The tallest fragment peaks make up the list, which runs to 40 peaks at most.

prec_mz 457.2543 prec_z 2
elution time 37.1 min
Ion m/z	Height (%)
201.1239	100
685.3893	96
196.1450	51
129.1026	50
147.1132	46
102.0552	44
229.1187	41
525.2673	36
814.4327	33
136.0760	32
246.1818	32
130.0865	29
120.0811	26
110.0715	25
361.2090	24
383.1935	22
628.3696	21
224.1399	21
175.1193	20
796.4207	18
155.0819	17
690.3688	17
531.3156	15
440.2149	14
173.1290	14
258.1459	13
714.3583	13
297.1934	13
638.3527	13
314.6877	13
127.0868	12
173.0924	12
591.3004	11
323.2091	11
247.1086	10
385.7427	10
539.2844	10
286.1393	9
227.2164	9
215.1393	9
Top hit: VEGPGIDVK [0.50]; or VEGPGLDVK [0.50]
Mass alone cannot separate the I and L versions.
Measured neutral mass: 912.494 Da
Ions assigned (best match): 147.1132: y1 | 246.1818: y2 | 361.2090: y3 | 531.3156: y5 | 628.3696: y6 | 314.6877: y6++ | 685.3893: y7 | 814.4327: y8 | 229.1187: b2 | 286.1393: b3 | 383.1935: b4 | 440.2149: b5 | 129.1026: y1-H2O | 130.0865: y1-NH3 | 796.4207: y8-H2O | 201.1239: a2 | 258.1459: a3 | 127.0868: int. GP-CO | 155.0819: int. GP | 102.0552: E immonium

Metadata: Taxonomy: Danio rerio. Cleaved with trypsin. Peptide fragmentation: HCD.